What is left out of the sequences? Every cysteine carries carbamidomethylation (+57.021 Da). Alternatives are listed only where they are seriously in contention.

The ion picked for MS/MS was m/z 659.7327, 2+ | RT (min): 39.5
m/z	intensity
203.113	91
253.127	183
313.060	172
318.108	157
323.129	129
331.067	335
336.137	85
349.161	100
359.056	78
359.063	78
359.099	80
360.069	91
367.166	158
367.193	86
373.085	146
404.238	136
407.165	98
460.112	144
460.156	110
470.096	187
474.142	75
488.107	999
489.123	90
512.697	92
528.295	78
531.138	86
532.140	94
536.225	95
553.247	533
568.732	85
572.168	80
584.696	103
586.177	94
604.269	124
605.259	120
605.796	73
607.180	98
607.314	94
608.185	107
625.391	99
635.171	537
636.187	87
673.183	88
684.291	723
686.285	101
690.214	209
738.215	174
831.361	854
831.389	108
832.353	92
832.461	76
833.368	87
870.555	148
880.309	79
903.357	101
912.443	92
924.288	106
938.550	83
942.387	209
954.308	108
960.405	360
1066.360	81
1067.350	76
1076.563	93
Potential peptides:
1. DY[+79.9663]EFMWNPH, probability 99%
Molecular formula: C58H72N13O19PS | Theoretical neutral mass: 1317.4526 Da | Protein's organism: Homo sapiens | Measured neutral mass: 1317.451 Da | Cleavage: one end was not made by the enzyme
Matched peaks:
253.127  y2+
331.067  a2+
349.161  y3-H2O+
359.063  b2+
367.166  y3+
460.112  a3+
470.096  b3-H2O+
488.107  b3+
536.225  y4-NH3+
553.247  y4+
607.180  a4+
635.171  b4+
684.291  y5+
831.361  y6+
942.387  y7-H2O+
960.405  y7+

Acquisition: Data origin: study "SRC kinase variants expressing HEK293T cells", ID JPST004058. The specimen is from Homo sapiens. Sample conditions: strain: HEK293T; material: cell lysate; extract: TiO2 phosphopeptide enrichment. Cleaved with trypsin.